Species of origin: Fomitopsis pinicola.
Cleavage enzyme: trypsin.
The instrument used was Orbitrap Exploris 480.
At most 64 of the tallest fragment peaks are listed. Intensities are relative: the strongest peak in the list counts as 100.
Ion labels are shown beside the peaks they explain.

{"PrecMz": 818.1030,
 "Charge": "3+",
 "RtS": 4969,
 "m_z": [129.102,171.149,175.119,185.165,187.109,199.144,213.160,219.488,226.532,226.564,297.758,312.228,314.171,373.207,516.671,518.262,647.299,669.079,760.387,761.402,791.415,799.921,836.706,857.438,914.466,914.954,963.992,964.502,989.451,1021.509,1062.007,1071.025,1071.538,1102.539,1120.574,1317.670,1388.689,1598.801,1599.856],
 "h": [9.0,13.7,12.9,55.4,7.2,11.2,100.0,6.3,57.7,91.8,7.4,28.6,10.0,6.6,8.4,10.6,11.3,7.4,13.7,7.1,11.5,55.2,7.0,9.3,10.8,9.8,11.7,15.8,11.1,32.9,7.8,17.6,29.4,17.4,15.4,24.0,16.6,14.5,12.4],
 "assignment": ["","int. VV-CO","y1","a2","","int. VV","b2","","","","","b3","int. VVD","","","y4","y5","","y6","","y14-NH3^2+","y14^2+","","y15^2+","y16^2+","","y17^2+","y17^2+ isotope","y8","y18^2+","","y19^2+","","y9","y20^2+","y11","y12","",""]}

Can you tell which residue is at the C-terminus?
Arginine, i.e. R.

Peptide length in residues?
Length: 22 residues.

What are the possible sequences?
{"VLVVDVNDPLASKLNDIEDVER": "99%"}

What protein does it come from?
Inorganic pyrophosphatase (DAEQUDRAFT_760929, A0A165UI80, Daedalea quercina), residues 158 to 179 (not unique: other genes encoding it, 1).